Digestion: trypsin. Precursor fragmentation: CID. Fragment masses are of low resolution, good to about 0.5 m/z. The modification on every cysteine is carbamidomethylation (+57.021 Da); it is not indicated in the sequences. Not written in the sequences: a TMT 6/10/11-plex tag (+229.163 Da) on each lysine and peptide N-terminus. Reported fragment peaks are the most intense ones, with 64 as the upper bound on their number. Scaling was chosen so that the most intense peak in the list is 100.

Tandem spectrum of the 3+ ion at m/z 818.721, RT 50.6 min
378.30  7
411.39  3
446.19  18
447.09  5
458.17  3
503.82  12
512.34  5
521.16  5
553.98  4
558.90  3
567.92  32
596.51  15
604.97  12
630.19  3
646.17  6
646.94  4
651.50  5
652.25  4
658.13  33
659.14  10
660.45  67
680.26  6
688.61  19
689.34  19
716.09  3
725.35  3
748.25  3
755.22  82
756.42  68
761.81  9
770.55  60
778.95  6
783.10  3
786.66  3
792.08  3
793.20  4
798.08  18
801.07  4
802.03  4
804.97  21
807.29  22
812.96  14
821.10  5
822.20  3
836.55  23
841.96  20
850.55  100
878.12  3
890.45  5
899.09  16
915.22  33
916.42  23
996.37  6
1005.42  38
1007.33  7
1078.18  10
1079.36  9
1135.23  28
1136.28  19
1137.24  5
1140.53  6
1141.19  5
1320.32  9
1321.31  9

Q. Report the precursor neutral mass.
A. The m/z less the proton mass (1.00728), all multiplied by 3, is 2453.141 Da.

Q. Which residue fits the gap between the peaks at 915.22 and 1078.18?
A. Gap 162.96: tyrosine (Y), residue mass 163.06.

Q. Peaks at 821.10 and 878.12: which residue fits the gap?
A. Gap 57.02: glycine (G), residue mass 57.02.

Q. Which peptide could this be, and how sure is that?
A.
- YQHYGQQGQGYCPPDTAVR - near certain

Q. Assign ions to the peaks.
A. 446.19 = y4, 755.22 = y7, 915.22 = y8, 458.17 = y8++, 1078.18 = y9, 1135.23 = y10, 1320.32 = y12, 521.16 = b2, 821.10 = b4, 878.12 = b5, 503.82 = b6++, 596.51 = b8++, 688.61 = b10++, 770.55 = b11++, 850.55 = b12++, 1005.42 = b15++, 1140.53 = b18++, 630.19 = a3, 793.20 = a4, 567.92 = y10++ or b7++, 658.13 = y6 or b3, 660.45 = b9++ or y12++, 761.81 = b11-NH3++ or b11-H2O++, 899.09 = y16++ or b13++, 447.09 = y4 iso1, 822.20 = b4 iso1, 916.42 = y8 iso1, 1136.28 = y10 iso1, 1321.31 = y12 iso1

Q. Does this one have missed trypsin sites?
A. There are none.

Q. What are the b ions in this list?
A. b2, b4, b5, b6, b8, b10, b11, b12, b15 and b18.

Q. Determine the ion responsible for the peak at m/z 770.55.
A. The ion at m/z 770.55 is b11++, corresponding to the first 11 residues (YQHYGQQGQGY), charge 2+.